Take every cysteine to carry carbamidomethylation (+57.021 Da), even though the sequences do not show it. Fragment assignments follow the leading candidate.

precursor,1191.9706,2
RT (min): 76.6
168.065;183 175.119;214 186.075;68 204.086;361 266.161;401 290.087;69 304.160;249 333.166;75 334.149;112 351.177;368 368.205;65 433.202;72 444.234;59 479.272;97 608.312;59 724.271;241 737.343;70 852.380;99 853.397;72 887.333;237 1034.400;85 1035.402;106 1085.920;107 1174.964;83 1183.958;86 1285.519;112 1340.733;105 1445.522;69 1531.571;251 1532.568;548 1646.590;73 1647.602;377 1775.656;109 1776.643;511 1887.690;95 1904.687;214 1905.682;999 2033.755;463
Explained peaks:
175.119 y1 +R
304.160 y2 +E
433.202 y3 +E
724.271 y5 +CM
887.333 y6 +Y
1034.400 y7 +F
1531.571 y11
1646.590 y12 +D
1775.656 y13 +E
1904.687 y14 +E
351.177 b3 +VNH
479.272 b4 +K
608.312 b5 +E
737.343 b6 +E
852.380 b7 +D
333.166 b3-H2O
334.149 b3-NH3
1035.402 y7 M+1
What it could be:
1. VNHKEEDSCSYFYCMEER (confidence 99%)
PTMs: only the fixed ones; Bond coverage: 11 of 17; Neutral mass: 2381.927 Da; Residues whose order the peaks leave open: V1-H3, S8-Y11, C14-M15

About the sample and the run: Enzymatic digestion was performed using trypsin. Recorded on Q Exactive Plus.